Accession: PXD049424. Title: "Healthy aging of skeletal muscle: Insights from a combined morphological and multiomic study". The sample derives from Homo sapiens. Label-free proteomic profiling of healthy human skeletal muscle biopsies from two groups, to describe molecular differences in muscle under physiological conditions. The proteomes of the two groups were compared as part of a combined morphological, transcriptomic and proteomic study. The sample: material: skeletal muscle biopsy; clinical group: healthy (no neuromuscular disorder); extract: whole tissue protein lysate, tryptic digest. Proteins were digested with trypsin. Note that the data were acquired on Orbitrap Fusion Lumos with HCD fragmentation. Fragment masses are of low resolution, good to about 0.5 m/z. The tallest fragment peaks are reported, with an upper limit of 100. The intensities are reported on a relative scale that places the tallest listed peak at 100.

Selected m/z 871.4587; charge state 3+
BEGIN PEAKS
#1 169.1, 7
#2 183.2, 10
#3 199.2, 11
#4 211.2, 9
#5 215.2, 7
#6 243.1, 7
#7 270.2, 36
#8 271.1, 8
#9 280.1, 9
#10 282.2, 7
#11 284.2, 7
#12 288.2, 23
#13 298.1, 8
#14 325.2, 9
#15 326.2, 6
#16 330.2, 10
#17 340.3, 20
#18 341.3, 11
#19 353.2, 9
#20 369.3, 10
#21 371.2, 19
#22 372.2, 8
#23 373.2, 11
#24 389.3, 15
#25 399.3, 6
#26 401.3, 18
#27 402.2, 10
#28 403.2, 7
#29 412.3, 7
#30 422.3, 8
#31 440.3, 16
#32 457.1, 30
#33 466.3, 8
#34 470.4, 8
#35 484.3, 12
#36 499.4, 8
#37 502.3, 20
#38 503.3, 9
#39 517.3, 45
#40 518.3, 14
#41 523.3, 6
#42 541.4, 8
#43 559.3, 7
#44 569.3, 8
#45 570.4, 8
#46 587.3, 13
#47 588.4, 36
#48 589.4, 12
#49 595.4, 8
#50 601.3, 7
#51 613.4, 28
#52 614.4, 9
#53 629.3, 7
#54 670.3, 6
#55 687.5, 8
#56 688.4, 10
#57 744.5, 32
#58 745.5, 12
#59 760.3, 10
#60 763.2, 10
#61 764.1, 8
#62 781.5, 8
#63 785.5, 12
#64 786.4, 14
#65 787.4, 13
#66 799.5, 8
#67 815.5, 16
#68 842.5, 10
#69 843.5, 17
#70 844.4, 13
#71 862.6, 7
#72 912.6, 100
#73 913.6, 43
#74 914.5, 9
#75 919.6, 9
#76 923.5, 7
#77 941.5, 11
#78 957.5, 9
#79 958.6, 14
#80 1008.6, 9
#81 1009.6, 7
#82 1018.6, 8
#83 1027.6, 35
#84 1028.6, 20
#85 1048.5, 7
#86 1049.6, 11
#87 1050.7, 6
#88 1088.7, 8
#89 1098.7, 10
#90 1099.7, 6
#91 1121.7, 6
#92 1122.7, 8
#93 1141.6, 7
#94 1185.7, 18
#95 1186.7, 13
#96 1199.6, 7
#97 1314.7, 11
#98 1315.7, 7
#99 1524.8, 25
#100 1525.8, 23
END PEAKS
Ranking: {"SSLITPTVAAFPLESADPAGVAPTTAK": "90%"}
Modified residues: none
Molecular formula: C117H190N28O39
Theoretical neutral mass: 2611.3745 Da
Precursor error: -7.7 ppm
Intensity explained: 50%
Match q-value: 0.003
Taxon: Homo sapiens
Measured neutral mass: 2611.354 Da
Residues whose order the peaks leave open: S1-L3, P6-V8, P12-L13, E14-S15, P23-K27
Peaks accounted for:
ion	m/z
b(3)-H2O+	270.2
b(3)+	288.2
b(4)+	401.3
b(5)-H2O+	484.3
y(5)-H2O+	499.4
b(5)+	502.3
b(5)+ isotope	503.3
y(5)+	517.3
y(5)+ isotope	518.3
y(6)+	588.4
y(6)+ isotope	589.4
y(7)-NH3+	670.3
y(7)+	687.5
y(8)+	744.5
y(8)+ isotope	745.5
y(16)++	763.2
b(8)-H2O+	781.5
b(8)+	799.5
y(9)+	815.5
y(10)+	912.6
y(10)+ isotope	913.6
b(10)-H2O+	923.5
b(10)+	941.5
y(11)+	1027.6
y(11)+ isotope	1028.6
b(22)++	1048.5
b(11)+	1088.7
y(12)+	1098.7
y(12)+ isotope	1099.7
y(13)+ or b(12)+	1185.7
y(14)+	1314.7
y(14)+ isotope	1315.7
y(16)+	1524.8
y(16)+ isotope	1525.8